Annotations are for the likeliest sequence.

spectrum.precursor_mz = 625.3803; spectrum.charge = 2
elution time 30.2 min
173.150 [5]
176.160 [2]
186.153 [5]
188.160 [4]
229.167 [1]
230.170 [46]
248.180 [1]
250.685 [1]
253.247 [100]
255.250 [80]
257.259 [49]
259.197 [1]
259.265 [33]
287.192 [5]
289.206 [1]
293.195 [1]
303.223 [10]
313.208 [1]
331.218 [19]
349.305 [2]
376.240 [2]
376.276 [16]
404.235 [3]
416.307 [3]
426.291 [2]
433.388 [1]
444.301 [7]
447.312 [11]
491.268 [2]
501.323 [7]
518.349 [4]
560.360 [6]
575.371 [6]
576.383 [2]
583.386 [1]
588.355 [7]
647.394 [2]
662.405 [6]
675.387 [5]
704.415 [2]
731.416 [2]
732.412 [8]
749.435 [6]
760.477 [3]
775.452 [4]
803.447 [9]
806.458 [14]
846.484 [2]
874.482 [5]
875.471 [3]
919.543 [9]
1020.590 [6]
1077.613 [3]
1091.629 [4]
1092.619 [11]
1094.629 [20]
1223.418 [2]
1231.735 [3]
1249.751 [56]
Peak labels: p at 1249.75; cleaved tag at 230.17; b1 at 331.22; y1 at 376.28; y7 at 806.46; y2 at 447.31; a1 at 303.22; b7 at 803.45; y8 at 919.54; b6 at 732.41; b2 at 444.30; b3 at 501.32; b4 at 588.36; y4 at 575.37; y5 at 662.41; a4 at 560.36; y6 at 749.44; b8 at 874.48; b5 at 675.39; a7 at 775.45; y3 at 518.35; a2 at 416.31; a5 at 647.39; a6 at 704.42; b2-H2O at 426.29; a8 at 846.48
Likeliest peptide: (tmt)-TLGSSGAAK(tmt), secure
Modified residues: a TMT 6/10/11-plex tag on the N-terminus and a TMT 6/10/11-plex tag on K9
Precursor error: +1.4 ppm
Share of listed intensity explained: 43%
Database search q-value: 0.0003
Source protein: Histone H2A (KIW84_057002, A0A9D4X312)
Location: 35-43
Protein's organism: Pisum sativum
Neutral mass: 1248.746 Da
Residues the ladder does not order: none

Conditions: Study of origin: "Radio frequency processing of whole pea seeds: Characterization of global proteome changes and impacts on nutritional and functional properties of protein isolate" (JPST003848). Origin (species): Lathyrus oleraceus subsp. oleraceus. Recorded for this sample: material: seed protein isolate. Proteolysis: trypsin. MS used: Q Exactive.